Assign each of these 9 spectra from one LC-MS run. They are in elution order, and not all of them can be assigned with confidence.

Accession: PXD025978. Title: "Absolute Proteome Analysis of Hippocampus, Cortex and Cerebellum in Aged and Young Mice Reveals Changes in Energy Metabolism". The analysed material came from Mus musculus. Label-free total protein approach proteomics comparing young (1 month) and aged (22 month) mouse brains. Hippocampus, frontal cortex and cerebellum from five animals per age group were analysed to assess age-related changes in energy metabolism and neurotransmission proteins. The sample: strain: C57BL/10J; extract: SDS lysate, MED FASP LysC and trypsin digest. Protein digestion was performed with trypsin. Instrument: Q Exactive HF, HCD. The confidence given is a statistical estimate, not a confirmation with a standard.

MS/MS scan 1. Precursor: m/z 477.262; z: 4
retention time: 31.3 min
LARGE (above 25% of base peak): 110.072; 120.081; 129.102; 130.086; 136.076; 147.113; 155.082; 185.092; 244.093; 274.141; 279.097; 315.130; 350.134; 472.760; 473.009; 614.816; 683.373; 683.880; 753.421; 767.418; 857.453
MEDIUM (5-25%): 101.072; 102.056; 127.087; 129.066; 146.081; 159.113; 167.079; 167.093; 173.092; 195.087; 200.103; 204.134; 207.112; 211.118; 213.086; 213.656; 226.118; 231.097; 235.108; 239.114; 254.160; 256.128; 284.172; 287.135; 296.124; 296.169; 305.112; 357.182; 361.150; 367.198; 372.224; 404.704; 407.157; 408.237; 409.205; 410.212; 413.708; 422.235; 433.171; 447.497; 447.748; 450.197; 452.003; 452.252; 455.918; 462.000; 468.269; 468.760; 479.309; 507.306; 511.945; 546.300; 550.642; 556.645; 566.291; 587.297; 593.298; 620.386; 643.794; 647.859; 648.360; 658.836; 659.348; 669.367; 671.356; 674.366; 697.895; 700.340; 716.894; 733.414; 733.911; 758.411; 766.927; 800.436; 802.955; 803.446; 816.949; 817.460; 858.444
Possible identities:
1. THTRVSVQRTQAPAVATT[Dehydrated] (0.25)
What each peak is: 185.092 -> y2-H2O | 767.418 -> b14²⁺ | 110.072 -> imm(H) | 683.880 -> b12²⁺+i | 683.373 -> b12²⁺ | 274.141 -> y3 | 473.009 -> precursor-NH3⁴⁺ | 472.760 -> precursor-H2O⁴⁺ | 455.918 -> b12³⁺ | 239.114 -> b2 | 452.003 -> y17⁴⁺ | 102.056 -> y1 | 452.252 -> y17⁴⁺+i | 816.949 -> b15²⁺ | 511.945 -> b14³⁺ | 101.072 -> imm(Q) | 556.645 -> y16³⁺ | 758.411 -> b14-H2O²⁺ | 256.128 -> y3-H2O | 211.118 -> a2 | 674.366 -> b12-H2O²⁺ | 647.859 -> b11²⁺

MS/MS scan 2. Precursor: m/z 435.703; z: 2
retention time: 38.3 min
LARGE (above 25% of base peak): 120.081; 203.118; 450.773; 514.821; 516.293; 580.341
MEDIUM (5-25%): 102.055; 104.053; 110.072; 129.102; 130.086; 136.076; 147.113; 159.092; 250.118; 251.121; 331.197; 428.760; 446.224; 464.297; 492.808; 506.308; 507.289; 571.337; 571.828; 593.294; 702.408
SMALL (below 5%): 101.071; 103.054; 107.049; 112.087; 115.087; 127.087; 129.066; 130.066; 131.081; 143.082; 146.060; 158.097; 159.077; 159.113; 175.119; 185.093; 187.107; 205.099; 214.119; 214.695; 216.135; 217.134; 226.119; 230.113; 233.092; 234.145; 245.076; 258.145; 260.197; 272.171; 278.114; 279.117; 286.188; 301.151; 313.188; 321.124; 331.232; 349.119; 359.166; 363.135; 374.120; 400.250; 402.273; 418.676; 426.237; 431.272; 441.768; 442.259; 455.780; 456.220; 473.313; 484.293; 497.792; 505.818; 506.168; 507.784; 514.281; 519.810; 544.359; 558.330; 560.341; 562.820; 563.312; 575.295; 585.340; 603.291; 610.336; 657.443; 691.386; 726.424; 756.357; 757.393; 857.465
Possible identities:
1. NYFDPSK (0.95)
Theoretical neutral mass: 869.3919 Da
What each peak is: 120.081 -> imm(F) | 331.197 -> y3 | 129.102 -> y1-H2O | 147.113 -> y1 | 136.076 -> imm(Y) | 250.118 -> a2 | 130.086 -> y1-NH3 | 593.294 -> y5 | 446.224 -> y4 | 234.145 -> y2 | 313.188 -> y3-H2O | 756.357 -> y6 | 278.114 -> b2 | 216.135 -> y2-H2O

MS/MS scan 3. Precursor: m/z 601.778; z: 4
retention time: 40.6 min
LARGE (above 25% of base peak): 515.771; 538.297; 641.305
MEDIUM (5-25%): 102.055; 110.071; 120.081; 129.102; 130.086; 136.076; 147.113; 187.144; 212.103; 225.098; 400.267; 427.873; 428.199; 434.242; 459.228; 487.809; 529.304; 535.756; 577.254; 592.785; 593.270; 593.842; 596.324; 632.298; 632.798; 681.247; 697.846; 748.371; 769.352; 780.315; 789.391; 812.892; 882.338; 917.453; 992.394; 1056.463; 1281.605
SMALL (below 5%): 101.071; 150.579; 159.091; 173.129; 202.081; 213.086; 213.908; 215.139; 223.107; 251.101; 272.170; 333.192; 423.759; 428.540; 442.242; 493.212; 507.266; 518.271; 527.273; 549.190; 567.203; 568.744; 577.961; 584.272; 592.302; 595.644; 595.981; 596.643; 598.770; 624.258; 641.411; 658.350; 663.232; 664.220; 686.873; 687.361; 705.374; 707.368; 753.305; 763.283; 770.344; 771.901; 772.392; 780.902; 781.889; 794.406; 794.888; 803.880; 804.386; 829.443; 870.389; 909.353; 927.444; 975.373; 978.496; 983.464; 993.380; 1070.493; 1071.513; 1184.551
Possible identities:
1. YSNSDNVETIPNSGHMEEPRK (0.99)
Theoretical neutral mass: 2403.0761 Da
What each peak is: 641.305 -> y11²⁺ | 147.113 -> y1 | 592.785 -> y10²⁺ | 400.267 -> y3 | 136.076 -> imm(Y) | 102.055 -> imm(E) | 681.247 -> b6 | 129.102 -> y1-H2O | 427.873 -> y11³⁺ | 110.071 -> imm(H) | 1281.605 -> y11 | 632.798 -> y11-NH3²⁺ | 187.144 -> int. TI-CO | 130.086 -> y1-NH3 | 780.315 -> b7 | 789.391 -> y6 | 812.892 -> y14²⁺ | 529.304 -> y4 | 992.394 -> b9-H2O | 748.371 -> y13²⁺ | 535.756 -> y9²⁺ | 697.846 -> y12²⁺ | 212.103 -> int. PN | 632.298 -> y11-H2O²⁺ | 658.350 -> y5 | 664.220 -> b6-NH3 | 223.107 -> a2 | 1070.493 -> y9 | 584.272 -> y10-NH3²⁺ | 567.203 -> b5 | 983.464 -> y8 | 804.386 -> y14-NH3²⁺ | 251.101 -> b2 | 202.081 -> int. SN | 993.380 -> b9-NH3 | 624.258 -> int. PNSGHM | 493.212 -> int. PNSGH | 763.283 -> b7-NH3 | 803.880 -> y14-H2O²⁺ | 1184.551 -> y10 | 215.139 -> int. TI | 663.232 -> b6-H2O | 909.353 -> b8 | 549.190 -> b5-H2O

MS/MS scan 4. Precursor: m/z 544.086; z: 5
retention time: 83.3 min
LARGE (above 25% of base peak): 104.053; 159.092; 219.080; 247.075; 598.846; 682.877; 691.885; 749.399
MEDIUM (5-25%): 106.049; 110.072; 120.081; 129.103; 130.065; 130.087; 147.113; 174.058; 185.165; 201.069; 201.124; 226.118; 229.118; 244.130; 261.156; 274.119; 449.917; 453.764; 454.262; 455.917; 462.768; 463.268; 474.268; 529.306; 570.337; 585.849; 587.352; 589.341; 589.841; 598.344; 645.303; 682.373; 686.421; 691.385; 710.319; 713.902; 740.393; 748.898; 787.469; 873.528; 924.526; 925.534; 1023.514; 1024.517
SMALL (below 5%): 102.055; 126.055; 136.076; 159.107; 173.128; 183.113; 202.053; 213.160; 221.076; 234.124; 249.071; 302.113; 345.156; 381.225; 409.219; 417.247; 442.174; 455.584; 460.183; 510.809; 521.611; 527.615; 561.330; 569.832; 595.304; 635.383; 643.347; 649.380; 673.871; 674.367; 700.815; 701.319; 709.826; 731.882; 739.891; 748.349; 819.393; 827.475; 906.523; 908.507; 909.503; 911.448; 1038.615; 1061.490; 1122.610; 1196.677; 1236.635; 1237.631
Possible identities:
1. VRGRLYPWGIVEVENQAHCDFVK via the M+1 peak (0.45)
What each peak is: 159.092 -> imm(W) | 129.103 -> y1-H2O | 147.113 -> y1 | 110.072 -> imm(H) | 120.081 -> b2-NH3²⁺ | 130.087 -> y1-NH3 | 645.303 -> y11²⁺ | 713.902 -> b12²⁺ | 136.076 -> imm(Y) | 649.380 -> b11²⁺ | 709.826 -> y12²⁺ | 748.349 -> y6 | 102.055 -> imm(E) | 819.393 -> y7 | 701.319 -> y12-NH3²⁺ | 700.815 -> y12-H2O²⁺ | 1061.490 -> y9

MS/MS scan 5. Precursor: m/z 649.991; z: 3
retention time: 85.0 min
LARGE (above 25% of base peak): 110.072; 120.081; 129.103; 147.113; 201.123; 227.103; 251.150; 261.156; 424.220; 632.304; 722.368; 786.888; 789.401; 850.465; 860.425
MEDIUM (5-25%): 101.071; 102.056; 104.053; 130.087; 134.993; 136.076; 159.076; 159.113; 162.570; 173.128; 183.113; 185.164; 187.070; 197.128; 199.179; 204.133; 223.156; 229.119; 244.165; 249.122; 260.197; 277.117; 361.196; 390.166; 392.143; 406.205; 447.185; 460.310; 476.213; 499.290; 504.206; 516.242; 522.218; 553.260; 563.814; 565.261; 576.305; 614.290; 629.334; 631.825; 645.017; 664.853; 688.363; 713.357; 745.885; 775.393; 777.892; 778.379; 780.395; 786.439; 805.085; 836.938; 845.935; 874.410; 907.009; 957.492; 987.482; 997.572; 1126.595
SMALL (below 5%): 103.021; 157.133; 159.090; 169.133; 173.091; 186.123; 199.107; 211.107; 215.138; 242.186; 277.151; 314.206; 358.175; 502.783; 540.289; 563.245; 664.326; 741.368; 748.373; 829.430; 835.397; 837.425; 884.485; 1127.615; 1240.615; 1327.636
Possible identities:
1. EVFEDAMEIRLVSQD[Dehydrated]GK (0.70)
2. EVFEDAMEIRLVS[Dehydrated]QDGK (0.20)
What each peak is (best match): 120.081 -> imm(F) | 201.123 -> a2 | 147.113 -> y1 | 722.368 -> y13²⁺ | 860.425 -> y15²⁺ | 129.103 -> y1-H2O | 786.888 -> y14²⁺ | 130.087 -> y1-NH3 | 664.853 -> y12²⁺ | 629.334 -> y11²⁺ | 102.056 -> a1 | 229.119 -> b2 | 516.242 -> y5 | 777.892 -> y14-H2O²⁺ | 104.053 -> imm(M) | 101.071 -> imm(Q) | 392.143 -> int. FED | 778.379 -> y14-NH3²⁺ | 204.133 -> y2 | 713.357 -> y13-H2O²⁺ | 499.290 -> y9²⁺ | 997.572 -> y9 | 563.814 -> y10²⁺ | 211.107 -> b2-H2O | 1240.615 -> y11-NH3 | 884.485 -> y8 | 358.175 -> b3-H2O | 186.123 -> y2-H2O

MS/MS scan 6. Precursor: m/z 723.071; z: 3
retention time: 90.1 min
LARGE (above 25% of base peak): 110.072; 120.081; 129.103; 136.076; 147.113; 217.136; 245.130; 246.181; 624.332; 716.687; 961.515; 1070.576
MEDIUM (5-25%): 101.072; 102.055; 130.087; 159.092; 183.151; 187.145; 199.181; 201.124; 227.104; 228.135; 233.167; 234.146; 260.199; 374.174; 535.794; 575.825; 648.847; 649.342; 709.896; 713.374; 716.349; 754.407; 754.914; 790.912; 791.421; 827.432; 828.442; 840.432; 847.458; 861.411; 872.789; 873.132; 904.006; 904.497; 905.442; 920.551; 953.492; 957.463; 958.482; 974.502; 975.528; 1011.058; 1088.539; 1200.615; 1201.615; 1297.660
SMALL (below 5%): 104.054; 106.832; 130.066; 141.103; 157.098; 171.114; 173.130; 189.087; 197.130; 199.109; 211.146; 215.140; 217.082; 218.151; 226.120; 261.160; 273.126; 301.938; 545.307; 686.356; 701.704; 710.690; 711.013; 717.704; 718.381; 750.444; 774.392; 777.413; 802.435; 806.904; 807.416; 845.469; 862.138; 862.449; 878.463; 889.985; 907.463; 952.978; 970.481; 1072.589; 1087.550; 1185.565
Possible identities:
1. YAVRFIPREN[Deamidated]GIYLIDVK (0.85)
Theoretical neutral mass: 2166.1837 Da
What each peak is: 624.332 -> b10²⁺ | 961.515 -> b16²⁺ | 147.113 -> y1 | 129.103 -> y1-H2O | 120.081 -> imm(F) | 246.181 -> y2 | 136.076 -> imm(Y) | 130.087 -> y1-NH3 | 847.458 -> b14²⁺ | 920.551 -> y8 | 791.421 -> b13²⁺+i | 102.055 -> imm(E) | 790.912 -> b13²⁺ | 904.006 -> b15²⁺ | 1011.058 -> b17²⁺ | 750.444 -> b6

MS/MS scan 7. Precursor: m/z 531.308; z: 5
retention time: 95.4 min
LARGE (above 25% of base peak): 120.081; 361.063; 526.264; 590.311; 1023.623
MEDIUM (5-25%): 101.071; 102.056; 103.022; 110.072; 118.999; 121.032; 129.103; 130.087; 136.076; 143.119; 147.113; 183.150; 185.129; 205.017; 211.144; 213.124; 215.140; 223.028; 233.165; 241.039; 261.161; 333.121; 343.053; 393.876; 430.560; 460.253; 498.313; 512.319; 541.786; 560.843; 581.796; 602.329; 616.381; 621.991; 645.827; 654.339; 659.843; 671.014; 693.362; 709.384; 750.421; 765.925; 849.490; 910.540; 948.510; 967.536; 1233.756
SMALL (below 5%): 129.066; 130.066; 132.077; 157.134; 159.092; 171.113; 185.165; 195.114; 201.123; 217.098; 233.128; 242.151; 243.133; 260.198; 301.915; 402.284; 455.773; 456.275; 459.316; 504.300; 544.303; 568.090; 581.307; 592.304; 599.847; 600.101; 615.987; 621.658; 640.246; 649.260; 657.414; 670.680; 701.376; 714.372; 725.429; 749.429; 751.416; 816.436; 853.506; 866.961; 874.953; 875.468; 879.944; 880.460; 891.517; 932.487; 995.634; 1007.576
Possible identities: no confident match

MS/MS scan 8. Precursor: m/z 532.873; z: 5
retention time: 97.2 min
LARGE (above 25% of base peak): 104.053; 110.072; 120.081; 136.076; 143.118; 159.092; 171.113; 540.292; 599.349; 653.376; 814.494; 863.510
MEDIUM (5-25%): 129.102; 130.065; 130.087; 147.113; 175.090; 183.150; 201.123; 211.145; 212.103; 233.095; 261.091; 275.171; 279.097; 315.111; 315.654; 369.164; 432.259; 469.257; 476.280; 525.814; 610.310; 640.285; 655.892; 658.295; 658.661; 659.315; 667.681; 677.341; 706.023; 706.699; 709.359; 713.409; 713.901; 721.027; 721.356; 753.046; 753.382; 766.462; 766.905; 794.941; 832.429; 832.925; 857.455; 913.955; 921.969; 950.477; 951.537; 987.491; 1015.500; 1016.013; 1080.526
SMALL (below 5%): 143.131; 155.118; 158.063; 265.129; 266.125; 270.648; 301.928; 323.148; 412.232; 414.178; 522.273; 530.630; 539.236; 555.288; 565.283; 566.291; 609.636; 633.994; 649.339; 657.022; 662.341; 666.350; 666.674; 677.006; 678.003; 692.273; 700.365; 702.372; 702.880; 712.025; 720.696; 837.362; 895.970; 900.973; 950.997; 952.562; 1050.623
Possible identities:
1. ANHSFTPNCVYDLFVHPRFGPIK via the M+1 peak (0.98)
Theoretical neutral mass: 2658.3165 Da
What each peak is: 120.081 -> imm(F) | 136.076 -> imm(Y) | 814.494 -> y7 | 110.072 -> imm(H) | 599.349 -> y10²⁺ | 794.941 -> y13²⁺ | 476.280 -> y8²⁺ | 147.113 -> y1 | 713.409 -> y12²⁺ | 658.295 -> b6 | 525.814 -> y9²⁺ | 655.892 -> y11²⁺ | 129.102 -> y1-H2O | 315.111 -> int. PNC | 640.285 -> b6-H2O | 130.087 -> y1-NH3 | 692.273 -> int. PNCVYD | 539.236 -> b5-H2O | 895.970 -> y15²⁺ | 414.178 -> int. PNCV | 1050.623 -> y9 | 323.148 -> b3

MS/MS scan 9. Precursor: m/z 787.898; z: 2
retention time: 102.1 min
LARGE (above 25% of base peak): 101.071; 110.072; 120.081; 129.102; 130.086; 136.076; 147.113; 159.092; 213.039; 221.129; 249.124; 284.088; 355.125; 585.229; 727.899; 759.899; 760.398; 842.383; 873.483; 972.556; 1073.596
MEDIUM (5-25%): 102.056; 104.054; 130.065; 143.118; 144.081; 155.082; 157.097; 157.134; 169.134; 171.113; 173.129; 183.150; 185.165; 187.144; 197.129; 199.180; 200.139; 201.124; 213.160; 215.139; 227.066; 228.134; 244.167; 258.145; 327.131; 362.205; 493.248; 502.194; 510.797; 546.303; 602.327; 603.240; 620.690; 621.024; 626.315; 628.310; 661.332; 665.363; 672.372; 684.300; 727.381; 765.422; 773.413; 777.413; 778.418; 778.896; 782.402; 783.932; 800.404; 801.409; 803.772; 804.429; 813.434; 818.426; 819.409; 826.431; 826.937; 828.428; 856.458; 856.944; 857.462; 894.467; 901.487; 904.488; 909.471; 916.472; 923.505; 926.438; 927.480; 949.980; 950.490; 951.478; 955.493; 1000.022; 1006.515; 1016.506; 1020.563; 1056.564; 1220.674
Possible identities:
1. EN[Ammonia-loss]GAFTVLVDHYVK (0.70)
What each peak is: 355.125 -> b4 | 760.398 -> y6 | 120.081 -> imm(F) | 284.088 -> b3 | 136.076 -> imm(Y) | 873.483 -> y7 | 147.113 -> y1 | 110.072 -> imm(H) | 972.556 -> y8 | 1073.596 -> y9 | 129.102 -> y1-H2O | 249.124 -> int. FT | 585.229 -> b6-H2O | 221.129 -> int. FT-CO | 130.086 -> y1-NH3 | 1220.674 -> y10 | 327.131 -> a4 | 546.303 -> y4 | 102.056 -> a1 | 684.300 -> b7-H2O | 661.332 -> y5 | 502.194 -> b5 | 603.240 -> b6 | 201.124 -> int. TV | 778.896 -> precursor-H2O²⁺ | 173.129 -> int. TV-CO | 185.165 -> int. VL-CO | 1056.564 -> y9-NH3 | 856.458 -> y7-NH3 | 227.066 -> b2 | 213.160 -> int. VL | 602.327 -> y10-NH3²⁺